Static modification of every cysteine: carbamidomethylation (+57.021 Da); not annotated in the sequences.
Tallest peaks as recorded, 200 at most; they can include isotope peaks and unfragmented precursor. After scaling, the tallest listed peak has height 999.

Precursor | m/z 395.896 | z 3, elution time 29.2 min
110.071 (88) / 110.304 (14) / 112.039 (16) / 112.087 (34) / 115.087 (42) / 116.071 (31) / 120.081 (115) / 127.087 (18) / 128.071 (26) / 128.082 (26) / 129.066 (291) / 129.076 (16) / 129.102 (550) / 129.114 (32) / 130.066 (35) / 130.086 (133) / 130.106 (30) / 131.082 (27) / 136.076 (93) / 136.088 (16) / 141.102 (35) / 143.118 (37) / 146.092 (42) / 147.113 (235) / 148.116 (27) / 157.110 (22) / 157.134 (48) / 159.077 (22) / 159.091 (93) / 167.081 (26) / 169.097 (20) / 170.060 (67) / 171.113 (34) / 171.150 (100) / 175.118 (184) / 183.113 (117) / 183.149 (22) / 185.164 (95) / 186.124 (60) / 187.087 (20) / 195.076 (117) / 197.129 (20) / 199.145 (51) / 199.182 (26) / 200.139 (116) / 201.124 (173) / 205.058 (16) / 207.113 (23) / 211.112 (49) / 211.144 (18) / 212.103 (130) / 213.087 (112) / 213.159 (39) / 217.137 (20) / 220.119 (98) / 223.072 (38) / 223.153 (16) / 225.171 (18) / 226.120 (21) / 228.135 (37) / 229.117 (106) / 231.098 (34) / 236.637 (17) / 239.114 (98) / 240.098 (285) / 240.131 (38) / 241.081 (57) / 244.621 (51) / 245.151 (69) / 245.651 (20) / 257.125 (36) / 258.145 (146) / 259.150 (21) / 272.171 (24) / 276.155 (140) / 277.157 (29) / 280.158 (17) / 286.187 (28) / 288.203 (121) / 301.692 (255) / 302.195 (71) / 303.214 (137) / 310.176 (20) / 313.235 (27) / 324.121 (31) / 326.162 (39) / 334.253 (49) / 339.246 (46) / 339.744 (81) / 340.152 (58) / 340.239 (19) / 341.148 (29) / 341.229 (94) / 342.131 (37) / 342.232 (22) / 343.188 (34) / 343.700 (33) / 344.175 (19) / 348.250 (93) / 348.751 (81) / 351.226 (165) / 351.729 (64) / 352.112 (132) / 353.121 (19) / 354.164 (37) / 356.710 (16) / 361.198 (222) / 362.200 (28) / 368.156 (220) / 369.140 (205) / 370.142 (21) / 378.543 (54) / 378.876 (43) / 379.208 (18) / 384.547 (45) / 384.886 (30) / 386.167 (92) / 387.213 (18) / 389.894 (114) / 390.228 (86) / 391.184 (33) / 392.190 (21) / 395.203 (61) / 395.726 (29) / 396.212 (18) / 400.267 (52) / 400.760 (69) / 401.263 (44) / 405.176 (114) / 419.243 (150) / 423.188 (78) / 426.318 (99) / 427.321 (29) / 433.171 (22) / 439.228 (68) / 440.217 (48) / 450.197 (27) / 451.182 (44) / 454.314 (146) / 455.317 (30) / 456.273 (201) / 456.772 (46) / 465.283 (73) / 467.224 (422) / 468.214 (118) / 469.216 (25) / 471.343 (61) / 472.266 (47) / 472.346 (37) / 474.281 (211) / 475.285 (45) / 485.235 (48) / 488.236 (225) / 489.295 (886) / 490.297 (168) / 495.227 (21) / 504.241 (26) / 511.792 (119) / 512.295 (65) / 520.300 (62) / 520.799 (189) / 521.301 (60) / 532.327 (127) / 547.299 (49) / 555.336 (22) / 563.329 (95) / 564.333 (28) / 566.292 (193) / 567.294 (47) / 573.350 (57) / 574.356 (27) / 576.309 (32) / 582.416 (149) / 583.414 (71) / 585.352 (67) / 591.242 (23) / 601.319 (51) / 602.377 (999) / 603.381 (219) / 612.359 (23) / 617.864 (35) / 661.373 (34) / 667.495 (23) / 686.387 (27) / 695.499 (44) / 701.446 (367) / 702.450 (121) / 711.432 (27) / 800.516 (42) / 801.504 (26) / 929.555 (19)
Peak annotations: y1 +K = 147.11; y2 +R = 303.21; y3 +W = 489.30; y3(2+) = 245.15; y4 +L = 602.38; y4(2+) = 301.69; y5 +V = 701.45; y5(2+) = 351.23; y6 +V = 800.52; y6(2+) = 400.76; y7 +E = 929.56; y7(2+) = 465.28; b2 +QQ = 257.13; b3 +E = 386.17; b4 +V = 485.24; y1-H2O = 129.10; y1-NH3 = 130.09; y2-NH3 = 286.19; y3-NH3 = 472.27; y3-NH3(2+) = 236.64; y4-NH3 = 585.35; y7-H2O(2+) = 456.27; y8-NH3(2+) = 520.80; b2-H2O = 239.11; b2-NH3 = 240.10; b3-H2O = 368.16; b3-NH3 = 369.14; b4-H2O = 467.22; b4-NH3 = 468.21; b5-H2O = 566.29; precursor-H2O(3+) = 389.89; internal-VV-CO = 171.15; internal-VL-CO = 185.16; internal-VV = 199.15; internal-EV-CO = 201.12; internal-VL = 213.16; internal-EV = 229.12; internal-WR = 343.19; imm R-NH3 = 112.09; imm R = 129.11; imm W = 159.09; y1 13C = 148.12; y3(2+) 13C = 245.65; y4(2+) 13C = 302.20; y5(2+) 13C = 351.73; b3-NH3 13C = 370.14; precursor-H2O(3+) 13C = 390.23; y6(2+) 13C = 401.26; y7-H2O(2+) 13C = 456.77; b4-NH3 13C = 469.22; y3 13C = 490.30; y8-NH3(2+) 13C = 521.30; b5-H2O 13C = 567.29; y4 13C = 603.38; y5 13C = 702.45
Candidate sequences:
- QQEVVLWRK (99%)
Molecular formula: C54H88N16O14
Explained intensity: 52%
Observed mass: 1184.666 Da
Another precursor seems to contribute: RLAIKLPDEK (3+), giving y2 = 276.16; b3 = 341.23; y3 = 391.18; b4 = 454.31; y4 = 488.24; y5 = 601.32

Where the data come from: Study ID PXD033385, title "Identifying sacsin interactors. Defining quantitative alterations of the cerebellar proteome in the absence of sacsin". Species in the dataset: Homo sapiens and Mus musculus. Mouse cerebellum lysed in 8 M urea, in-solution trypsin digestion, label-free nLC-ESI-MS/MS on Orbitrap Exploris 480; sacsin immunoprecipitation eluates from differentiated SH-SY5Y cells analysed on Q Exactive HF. Sample conditions: strain: C57BL/6; material: cerebellum; genotype: Sacs knockout; extract: whole tissue lysate (8 M urea); method: Orbitrap Exploris 480. The digestion used trypsin. Which fragmentation method? HCD.